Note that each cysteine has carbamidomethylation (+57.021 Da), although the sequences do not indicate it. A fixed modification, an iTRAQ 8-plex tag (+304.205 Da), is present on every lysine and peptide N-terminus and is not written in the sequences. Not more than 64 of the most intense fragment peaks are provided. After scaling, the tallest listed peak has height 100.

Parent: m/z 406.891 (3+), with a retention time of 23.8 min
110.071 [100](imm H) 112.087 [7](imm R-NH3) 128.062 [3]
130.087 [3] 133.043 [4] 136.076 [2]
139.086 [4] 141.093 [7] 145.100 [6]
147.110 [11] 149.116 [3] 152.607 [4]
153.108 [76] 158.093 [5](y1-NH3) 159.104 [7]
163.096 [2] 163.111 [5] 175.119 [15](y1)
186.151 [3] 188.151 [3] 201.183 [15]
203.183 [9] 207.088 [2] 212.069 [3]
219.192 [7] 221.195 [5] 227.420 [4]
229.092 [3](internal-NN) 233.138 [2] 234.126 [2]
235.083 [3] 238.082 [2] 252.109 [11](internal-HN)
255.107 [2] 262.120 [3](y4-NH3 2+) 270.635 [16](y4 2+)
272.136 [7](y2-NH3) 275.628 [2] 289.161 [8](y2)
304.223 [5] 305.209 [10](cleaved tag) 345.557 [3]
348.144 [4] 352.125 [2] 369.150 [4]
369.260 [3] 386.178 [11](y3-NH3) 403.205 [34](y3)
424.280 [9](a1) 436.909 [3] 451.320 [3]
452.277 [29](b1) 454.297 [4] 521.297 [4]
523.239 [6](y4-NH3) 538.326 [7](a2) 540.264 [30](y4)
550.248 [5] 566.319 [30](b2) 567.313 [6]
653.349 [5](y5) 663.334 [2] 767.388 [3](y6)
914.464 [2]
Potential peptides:
1. FNIHNNR (prob. 99%)
PTMs: only the fixed ones; Formula: C46[13C]7H83N18[15N]O14; Calculated mass: 1217.6572 Da; Explained intensity: 58%; Backbone bonds with an ion: 6 of 6

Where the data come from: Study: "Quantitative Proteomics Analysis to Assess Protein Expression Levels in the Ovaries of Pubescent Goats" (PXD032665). Biological source: Capra hircus. Sample details: strain: Anhui white goat; material: ovary; itraq mix: prepubertal and pubertal ovaries. The sample was digested using trypsin. Mass spectrometer used: Q Exactive HF.